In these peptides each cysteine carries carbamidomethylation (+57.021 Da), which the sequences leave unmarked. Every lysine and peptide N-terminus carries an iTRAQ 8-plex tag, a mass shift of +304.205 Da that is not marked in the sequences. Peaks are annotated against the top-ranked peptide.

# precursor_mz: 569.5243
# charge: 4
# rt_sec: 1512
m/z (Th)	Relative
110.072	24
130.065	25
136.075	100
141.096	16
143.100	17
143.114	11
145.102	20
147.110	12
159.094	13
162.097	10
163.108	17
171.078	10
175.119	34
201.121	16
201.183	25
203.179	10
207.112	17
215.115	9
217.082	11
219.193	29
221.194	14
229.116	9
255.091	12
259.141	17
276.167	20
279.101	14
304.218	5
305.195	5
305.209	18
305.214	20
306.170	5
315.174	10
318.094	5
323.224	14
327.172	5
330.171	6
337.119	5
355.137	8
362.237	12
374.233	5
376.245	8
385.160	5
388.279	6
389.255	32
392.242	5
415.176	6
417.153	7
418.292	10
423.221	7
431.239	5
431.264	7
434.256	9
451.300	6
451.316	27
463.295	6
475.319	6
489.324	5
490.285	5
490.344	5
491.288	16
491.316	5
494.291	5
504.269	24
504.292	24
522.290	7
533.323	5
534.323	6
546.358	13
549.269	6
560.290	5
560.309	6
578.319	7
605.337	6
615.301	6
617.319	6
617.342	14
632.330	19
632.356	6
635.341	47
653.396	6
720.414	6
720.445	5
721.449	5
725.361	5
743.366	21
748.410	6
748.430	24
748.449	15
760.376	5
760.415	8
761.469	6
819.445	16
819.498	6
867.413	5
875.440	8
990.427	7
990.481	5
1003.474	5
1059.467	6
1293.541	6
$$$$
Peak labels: 175.12 is y1 +R | 276.17 is y2 +T | 389.26 is y3 +I | 504.27 is y4 +D | 632.33 is y5 +Q | 760.38 is y6 +Q | 990.43 is y8 +DD | 1293.54 is y11 +DTS | 491.29 is b1 +W | 578.32 is b2 +S | 635.34 is b3 +G | 748.43 is b4 +L | 819.45 is b5 +A | 259.14 is y2-NH3 | 615.30 is y5-NH3 | 743.37 is y6-NH3 | 1059.47 is y9-H2O | 560.31 is b2-H2O | 617.34 is b3-H2O | 463.30 is a1 | 136.08 is imm. Y | 159.09 is imm. W | 305.21 is cleaved tag
Leading candidate: WSGLAYDTSDDQQDITR
Assignment confidence: confident
Calculated mass: 2274.0707 Da
Intensity explained: 38%
Bond coverage: 13 of 16
Protein: Ribulose bisphosphate carboxylase/oxygenase activase, chloroplastic (Ahy_A02g007075, A0A445EBQ2)
Protein's organism: Arachis hypogaea
Residues the ladder does not order: D7-S9

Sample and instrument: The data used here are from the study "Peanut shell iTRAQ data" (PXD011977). Sample species: Arachis hypogaea. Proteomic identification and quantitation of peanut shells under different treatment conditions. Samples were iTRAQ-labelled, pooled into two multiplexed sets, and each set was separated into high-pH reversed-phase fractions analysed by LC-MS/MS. Recorded for this sample: run type: fraction series; material: shell; extract: high-pH reversed-phase peptide fraction; itraq channels: mixed treatment conditions. Peptides were generated by digestion with trypsin. Tandem mass spectra were obtained on TripleTOF 5600.